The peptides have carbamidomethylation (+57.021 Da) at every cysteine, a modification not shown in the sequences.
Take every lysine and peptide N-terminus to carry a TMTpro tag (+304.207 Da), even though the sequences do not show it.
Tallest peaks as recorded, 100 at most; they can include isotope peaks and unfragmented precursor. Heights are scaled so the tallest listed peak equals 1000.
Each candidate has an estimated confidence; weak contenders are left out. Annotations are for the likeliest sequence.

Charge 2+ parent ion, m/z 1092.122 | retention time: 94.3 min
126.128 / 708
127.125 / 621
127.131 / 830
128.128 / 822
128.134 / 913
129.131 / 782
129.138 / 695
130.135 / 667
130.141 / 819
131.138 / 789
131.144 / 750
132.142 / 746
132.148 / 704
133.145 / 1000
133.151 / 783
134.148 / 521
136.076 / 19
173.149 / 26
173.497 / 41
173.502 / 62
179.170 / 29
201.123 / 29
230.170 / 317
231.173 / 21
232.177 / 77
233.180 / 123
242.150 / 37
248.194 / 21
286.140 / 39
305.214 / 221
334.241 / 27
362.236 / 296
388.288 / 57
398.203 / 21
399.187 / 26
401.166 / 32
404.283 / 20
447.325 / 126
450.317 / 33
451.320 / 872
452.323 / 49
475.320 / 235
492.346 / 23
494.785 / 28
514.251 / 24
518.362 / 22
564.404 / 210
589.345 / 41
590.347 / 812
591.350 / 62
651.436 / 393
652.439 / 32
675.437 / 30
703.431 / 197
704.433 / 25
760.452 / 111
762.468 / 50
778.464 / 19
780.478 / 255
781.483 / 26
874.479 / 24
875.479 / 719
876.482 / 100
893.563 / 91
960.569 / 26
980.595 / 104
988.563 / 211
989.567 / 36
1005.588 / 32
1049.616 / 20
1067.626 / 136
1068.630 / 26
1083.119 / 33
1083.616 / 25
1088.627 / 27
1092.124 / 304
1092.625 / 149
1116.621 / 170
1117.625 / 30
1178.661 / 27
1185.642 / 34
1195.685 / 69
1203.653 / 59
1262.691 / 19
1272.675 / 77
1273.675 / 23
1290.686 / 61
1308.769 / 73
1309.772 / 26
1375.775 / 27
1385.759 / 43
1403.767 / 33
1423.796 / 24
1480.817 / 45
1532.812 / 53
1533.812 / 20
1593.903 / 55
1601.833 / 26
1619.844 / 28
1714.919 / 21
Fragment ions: 451.32 y1 +K | 564.40 y2 +I | 651.44 y3 +S | 780.48 y4 +E | 893.56 y5 +I | 980.60 y6 +S | 1067.63 y7 +S | 1195.69 y8 +Q | 1308.77 y9 +I | 1423.80 y10 +D | 1480.82 y11 +G | 1593.90 y12 +L | 362.24 b1 +G | 475.32 b2 +I | 590.35 b3 +D | 703.43 b4 +L | 760.45 b5 +G | 875.48 b6 +D | 988.56 b7 +I | 1116.62 b8 +Q | 1203.65 b9 +S | 1290.69 b10 +S | 1403.77 b11 +I | 1532.81 b12 +E | 1619.84 b13 +S | 762.47 y4-H2O | 1049.62 y7-H2O | 1178.66 y8-NH3 | 589.35 y8-H2O 2+ | 1185.64 b9-H2O | 1272.68 b10-H2O | 1385.76 b11-H2O | 1601.83 b13-H2O | 1714.92 b14-H2O | 334.24 a1 | 447.33 a2 | 675.44 a4 | 960.57 a7 | 1088.63 a8 | 1262.69 a10 | 1375.78 a11 | 1083.12 prec-H2O 2+ | 1092.12 prec 2+ | 201.12 int. SI | 242.15 int. IQ | 286.14 int. DLG | 401.17 int. DLGD | 305.21 tag ion | 126.13 reporter ion | 127.13 reporter ion | 127.13 reporter ion | 128.13 reporter ion | 128.13 reporter ion | 129.13 reporter ion | 129.14 reporter ion | 130.14 reporter ion | 130.14 reporter ion | 131.14 reporter ion | 131.14 reporter ion | 132.14 reporter ion | 132.15 reporter ion | 133.15 reporter ion | 133.15 reporter ion | 134.15 reporter ion | 452.32 y1 isotope | 591.35 b3 isotope | 652.44 y3 isotope | 704.43 b4 isotope | 781.48 y4 isotope | 876.48 b6 isotope | 989.57 b7 isotope | 1068.63 y7 isotope | 1083.62 prec-H2O 2+ isotope | 1092.63 prec 2+ isotope | 1117.63 b8 isotope | 1273.68 b10-H2O isotope | 1309.77 y9 isotope | 1533.81 b12 isotope
Top hit: GIDLGDIQSSIESIK, probability 0.99
Chemical formula: C83[13C]14H165N19[15N]4O32
Explained intensity: 95%
Order not fixed by the main ion series: none

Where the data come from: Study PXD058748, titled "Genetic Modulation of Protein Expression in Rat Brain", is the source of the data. Material from Rattus norvegicus was analysed. Sample details: material: whole brain. Cleavage enzyme: trypsin. Data were collected with HCD fragmentation on Orbitrap Fusion.